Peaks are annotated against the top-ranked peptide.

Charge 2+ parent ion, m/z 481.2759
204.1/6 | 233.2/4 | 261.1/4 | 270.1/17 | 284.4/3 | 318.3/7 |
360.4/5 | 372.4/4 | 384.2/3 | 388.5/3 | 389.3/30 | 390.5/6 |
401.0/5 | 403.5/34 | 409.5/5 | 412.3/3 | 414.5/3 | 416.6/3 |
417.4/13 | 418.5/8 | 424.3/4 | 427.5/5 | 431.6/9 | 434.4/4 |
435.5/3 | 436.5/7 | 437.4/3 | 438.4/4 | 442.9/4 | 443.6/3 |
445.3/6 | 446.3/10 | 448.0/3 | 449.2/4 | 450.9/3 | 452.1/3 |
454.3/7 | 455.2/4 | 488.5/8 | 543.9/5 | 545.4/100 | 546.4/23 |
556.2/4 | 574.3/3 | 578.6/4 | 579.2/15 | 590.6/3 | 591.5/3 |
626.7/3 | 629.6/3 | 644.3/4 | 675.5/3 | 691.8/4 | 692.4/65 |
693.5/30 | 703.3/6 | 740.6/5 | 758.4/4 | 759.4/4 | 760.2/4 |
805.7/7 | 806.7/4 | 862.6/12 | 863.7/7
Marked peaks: y2 = 318.3, y4 = 545.4, y5 = 692.4, y6²⁺ = 403.5, b2 = 270.1, y5-NH3 = 675.5, a3 = 389.3, b3 or y3 = 417.4, y4 13C = 546.4, y5 13C = 693.5
Sequence: RLFQVEK(+42.01)
Confidence: likely
Measured neutral mass: 960.537 Da

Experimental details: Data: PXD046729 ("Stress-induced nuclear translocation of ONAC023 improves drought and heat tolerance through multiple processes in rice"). Origin (species): Oryza sativa. Sample conditions: strain: Zhonghua 11 (japonica); material: seedlings; extract: anti-FLAG immunoprecipitation, in-gel trypsin digest. Tandem mass spectra were obtained on LTQ Orbitrap Velos. Fragment m/z values are accurate only to about 0.5.